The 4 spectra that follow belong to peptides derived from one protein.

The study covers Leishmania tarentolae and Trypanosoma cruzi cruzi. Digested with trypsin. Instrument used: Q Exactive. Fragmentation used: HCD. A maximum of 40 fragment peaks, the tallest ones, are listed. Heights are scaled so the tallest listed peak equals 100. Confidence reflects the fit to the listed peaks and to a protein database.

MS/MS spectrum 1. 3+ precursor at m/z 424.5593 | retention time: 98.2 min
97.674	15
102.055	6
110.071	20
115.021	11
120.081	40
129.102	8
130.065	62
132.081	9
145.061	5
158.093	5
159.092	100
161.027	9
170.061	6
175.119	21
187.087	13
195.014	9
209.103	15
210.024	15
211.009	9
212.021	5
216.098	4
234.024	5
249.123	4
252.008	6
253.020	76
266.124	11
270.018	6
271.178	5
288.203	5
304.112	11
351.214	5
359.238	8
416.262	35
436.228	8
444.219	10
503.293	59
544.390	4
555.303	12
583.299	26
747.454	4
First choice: AHGIGFWSGAIR
How sure: 99%
What each peak is: 175.12 (y1), 288.20 (y2), 359.24 (y3), 416.26 (y4), 503.29 (y5), 209.10 (b2), 266.12 (b3), 436.23 (b5), 583.30 (b6), 158.09 (y1-NH3), 271.18 (y2-NH3), 555.30 (a6), 145.06 (SG internal), 216.10 (SGA internal), 110.07 (Imm-H), 120.08 (Imm-F), 159.09 (Imm-W)

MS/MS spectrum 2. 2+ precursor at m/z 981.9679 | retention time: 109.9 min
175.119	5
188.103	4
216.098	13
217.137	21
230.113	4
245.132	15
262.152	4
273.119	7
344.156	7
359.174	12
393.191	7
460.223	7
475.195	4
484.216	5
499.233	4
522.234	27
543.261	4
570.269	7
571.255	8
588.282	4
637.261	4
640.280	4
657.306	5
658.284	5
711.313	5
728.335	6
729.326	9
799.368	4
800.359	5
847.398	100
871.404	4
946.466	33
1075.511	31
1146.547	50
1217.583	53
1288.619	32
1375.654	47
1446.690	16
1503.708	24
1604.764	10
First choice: MLNTGASAAAEVPLDEMSR
How sure: 99%
What each peak is: 175.12 (y1), 262.15 (y2), 393.19 (y3), 522.23 (y4), 637.26 (y5), 847.40 (y7), 946.47 (y8), 1075.51 (y9), 1146.55 (y10), 1217.58 (y11), 1288.62 (y12), 1375.65 (y13), 1446.69 (y14), 1503.71 (y15), 1604.76 (y16), 245.13 (b2), 359.17 (b3), 460.22 (b4), 588.28 (b6), 499.23 (b5-H2O), 570.27 (b6-H2O), 571.26 (b6-NH3), 657.31 (b7-H2O), 658.28 (b7-NH3), 728.34 (b8-H2O), 729.33 (b8-NH3), 800.36 (b9-NH3), 871.40 (b10-NH3), 217.14 (a2), 188.10 (NT-CO internal), 216.10 (NT internal), 230.11 (TGA internal), 273.12 (NTG internal), 344.16 (NTGA internal)

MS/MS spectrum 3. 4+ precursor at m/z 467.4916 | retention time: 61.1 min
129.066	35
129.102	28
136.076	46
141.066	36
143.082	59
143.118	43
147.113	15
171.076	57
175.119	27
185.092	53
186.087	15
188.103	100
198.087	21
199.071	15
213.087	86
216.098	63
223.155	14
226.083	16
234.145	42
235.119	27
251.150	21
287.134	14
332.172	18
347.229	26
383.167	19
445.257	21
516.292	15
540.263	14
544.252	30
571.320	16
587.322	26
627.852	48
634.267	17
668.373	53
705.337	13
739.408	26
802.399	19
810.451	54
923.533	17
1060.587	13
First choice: NTGGAPDPPHIAAPSHLSK
How sure: 99%
What each peak is: 147.11 (y1), 234.15 (y2), 347.23 (y3), 571.32 (y5), 668.37 (y6), 739.41 (y7), 810.45 (y8), 923.53 (y9), 1060.59 (y10), 627.85 (y12²⁺), 216.10 (b2), 129.10 (y1-H2O), 198.09 (b2-H2O), 199.07 (b2-NH3), 383.17 (b5-H2O), 188.10 (a2), 129.07 (GA internal), 143.08 (AA internal), 185.09 (PS internal), 186.09 (GGA internal), 213.09 (PD internal), 223.16 (HI-CO internal), 235.12 (PH internal), 251.15 (HI internal), 287.13 (TGGA internal), 332.17 (PPH internal), 445.26 (PPHI internal), 516.29 (PPHIA internal), 544.25 (PDPPH internal)

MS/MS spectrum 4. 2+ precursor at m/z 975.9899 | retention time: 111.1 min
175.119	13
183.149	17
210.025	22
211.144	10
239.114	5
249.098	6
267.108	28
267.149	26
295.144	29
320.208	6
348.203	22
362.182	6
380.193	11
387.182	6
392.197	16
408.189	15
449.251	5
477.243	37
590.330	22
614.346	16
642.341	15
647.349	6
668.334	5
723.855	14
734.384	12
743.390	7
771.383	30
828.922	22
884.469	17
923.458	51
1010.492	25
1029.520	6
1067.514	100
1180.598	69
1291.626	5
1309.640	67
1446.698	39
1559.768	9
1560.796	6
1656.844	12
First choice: FFPLHEIGSPSASSATFR
How sure: 99%
What each peak is: 175.12 (y1), 668.33 (y6), 923.46 (y9), 1010.49 (y10), 1067.51 (y11), 1180.60 (y12), 1309.64 (y13), 1446.70 (y14), 723.86 (y14²⁺), 1656.84 (y16), 828.92 (y16²⁺), 295.14 (b2), 392.20 (b3), 642.34 (b5), 771.38 (b6), 884.47 (b7), 477.24 (y4-NH3), 1291.63 (y13-H2O), 267.15 (a2), 614.35 (a5), 743.39 (a6), 183.15 (PL-CO internal), 211.14 (PL internal), 239.11 (HE-CO internal), 249.10 (HE-H2O internal), 267.11 (HE internal), 348.20 (PLH internal), 362.18 (LHE-H2O internal), 380.19 (LHE internal), 590.33 (PLHEI internal), 647.35 (PLHEIG internal)

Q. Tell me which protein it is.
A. Uncharacterized protein (LtaPh_1708400, A0A640KF08, Leishmania tarentolae).

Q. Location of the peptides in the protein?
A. AHGIGFWSGAIR (295-306), FFPLHEIGSPSASSATFR (354-371), MLNTGASAAAEVPLDEMSR (523-541), NTGGAPDPPHIAAPSHLSK (757-775).

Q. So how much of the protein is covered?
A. They account for 68 of the protein's 807 residues (8%).